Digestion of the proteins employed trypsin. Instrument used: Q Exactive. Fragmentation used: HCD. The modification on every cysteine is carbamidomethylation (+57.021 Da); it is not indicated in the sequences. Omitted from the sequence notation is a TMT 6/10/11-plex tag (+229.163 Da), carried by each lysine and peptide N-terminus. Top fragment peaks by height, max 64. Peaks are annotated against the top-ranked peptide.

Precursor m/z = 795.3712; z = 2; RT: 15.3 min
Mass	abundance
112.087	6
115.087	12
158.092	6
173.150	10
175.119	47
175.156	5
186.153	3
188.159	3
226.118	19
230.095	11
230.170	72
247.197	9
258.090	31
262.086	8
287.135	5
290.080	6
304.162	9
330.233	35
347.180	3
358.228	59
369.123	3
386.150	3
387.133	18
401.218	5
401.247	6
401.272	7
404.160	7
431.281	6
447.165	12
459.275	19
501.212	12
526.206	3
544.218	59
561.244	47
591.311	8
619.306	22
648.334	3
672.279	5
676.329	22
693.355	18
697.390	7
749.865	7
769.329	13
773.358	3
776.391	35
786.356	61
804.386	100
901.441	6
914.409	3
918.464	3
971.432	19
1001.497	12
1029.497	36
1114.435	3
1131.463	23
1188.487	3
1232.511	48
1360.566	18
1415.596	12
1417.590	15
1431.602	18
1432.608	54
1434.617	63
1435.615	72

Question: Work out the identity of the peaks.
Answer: 804.386 [b5] | 230.170 [whole tag] | 786.356 [y6] | 358.228 [b1] | 544.218 [y4-17] | 1232.511 [y10] | 175.119 [y1] | 561.244 [y4] | 1029.497 [b7] | 330.233 [a1] | 776.391 [a5] | 258.090 [internal PC] | 1131.463 [y9] | 676.329 [b4] | 619.306 [b3] | 971.432 [y8] | 459.275 [b2] | 226.118 [internal QP] | 387.133 [internal PCE] | 769.329 [y6-17] | 447.165 [y3-17] | 1001.497 [a7] | 230.095 [internal PC-28] | 304.162 [y2] | 262.086 [internal TC] | 591.311 [a3] | 901.441 [b6] | 158.092 [y1-17] | 112.087 [imm R-17] | 431.281 [a2] | 290.080 [internal CE] | 287.135 [y2-17] | 672.279 [y5-17] | 914.409 [y7] | 369.123 [internal PCE-18] | 648.334 [a4] | 1114.435 [y9-17] | 386.150 [internal QPC]

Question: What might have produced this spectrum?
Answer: QTCGQPQPCER (0.99)

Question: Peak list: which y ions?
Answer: y1, y2, y4, y6, y7, y8, y9 and y10.

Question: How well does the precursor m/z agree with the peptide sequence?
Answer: The theoretical m/z is 795.3717, which gives an error of -0.7 ppm.

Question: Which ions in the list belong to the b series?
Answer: b1, b2, b3, b4, b5, b6 and b7.